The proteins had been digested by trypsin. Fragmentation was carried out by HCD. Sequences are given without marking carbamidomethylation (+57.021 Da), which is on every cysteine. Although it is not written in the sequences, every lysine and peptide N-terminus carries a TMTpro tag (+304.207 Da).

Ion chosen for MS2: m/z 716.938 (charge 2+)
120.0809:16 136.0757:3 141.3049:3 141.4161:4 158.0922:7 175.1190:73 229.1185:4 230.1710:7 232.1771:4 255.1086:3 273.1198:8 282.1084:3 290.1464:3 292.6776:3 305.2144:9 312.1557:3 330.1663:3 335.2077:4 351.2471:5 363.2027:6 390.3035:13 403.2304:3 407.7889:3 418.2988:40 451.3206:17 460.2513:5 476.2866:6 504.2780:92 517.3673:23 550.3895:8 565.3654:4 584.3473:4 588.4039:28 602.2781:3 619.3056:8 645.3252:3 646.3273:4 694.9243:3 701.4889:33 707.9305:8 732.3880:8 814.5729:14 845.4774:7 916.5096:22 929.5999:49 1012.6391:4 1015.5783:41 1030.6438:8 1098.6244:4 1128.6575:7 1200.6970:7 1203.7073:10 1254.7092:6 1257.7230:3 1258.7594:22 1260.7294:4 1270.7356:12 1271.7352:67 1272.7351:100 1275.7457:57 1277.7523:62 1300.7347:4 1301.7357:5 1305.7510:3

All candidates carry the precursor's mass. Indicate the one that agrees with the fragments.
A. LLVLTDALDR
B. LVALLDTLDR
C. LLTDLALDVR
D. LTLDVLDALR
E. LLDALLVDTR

B. Matched fragment ions of the b and y series: 7 for A, 17 for B, 4 for C, 4 for D and 4 for E.

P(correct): 0.99
Fragment assignments: y1 175.1190; y2 290.1464; y3 403.2304; y4 504.2780; y5 619.3056; y6 732.3880; y7 845.4774; y8 916.5096; y9 1015.5783; b1 418.2988; b2 517.3673; b3 588.4039; b4 701.4889; b5 814.5729; b6 929.5999; b7 1030.6438; b9 1258.7594; y1-NH3 158.0922; y2-NH3 273.1198; y5-NH3 602.2781; b7-H2O 1012.6391; a1 390.3035; precursor-H2O(2+) 707.9305; internal LD 229.1185; internal LDT-H2O 312.1557; internal LDT 330.1663; intact tag 305.2144